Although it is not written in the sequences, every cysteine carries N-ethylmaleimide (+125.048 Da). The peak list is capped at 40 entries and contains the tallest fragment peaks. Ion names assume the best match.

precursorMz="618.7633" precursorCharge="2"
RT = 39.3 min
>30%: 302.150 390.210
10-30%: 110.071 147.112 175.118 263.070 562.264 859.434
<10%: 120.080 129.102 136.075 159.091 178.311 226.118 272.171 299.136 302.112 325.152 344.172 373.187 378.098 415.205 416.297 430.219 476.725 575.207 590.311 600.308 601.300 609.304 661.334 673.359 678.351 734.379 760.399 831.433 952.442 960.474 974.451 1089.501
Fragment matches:
* 129.10 = y1-H2O+
* 147.11 = y1+
* 159.09 = imm W
* 263.07 = b2+
* 378.10 = b3+
* 430.22 = y7++
* 562.26 = y4+
* 661.33 = y5+
* 859.43 = y7+
* 974.45 = y8+
* 1089.50 = y9+
Hits:
- M(ox)DDPTVNWDK (prob. 99%)
Theoretical neutral mass: 1235.5129 Da
Mass error: -0.7 ppm
Explained intensity: 25%
Bonds covered: 6 of 9
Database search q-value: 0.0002
Precursor neutral mass: 1235.512 Da

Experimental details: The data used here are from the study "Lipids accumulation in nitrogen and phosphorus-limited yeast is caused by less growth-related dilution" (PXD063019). Species in the dataset: Yarrowia lipolytica and Rhodotorula toruloides. Recorded for this sample: strain: IFO0880; material: cells; method: label-free data-dependent acquisition, Orbitrap Fusion Lumos. Digestion of the proteins employed trypsin. Fragmentation was carried out by HCD.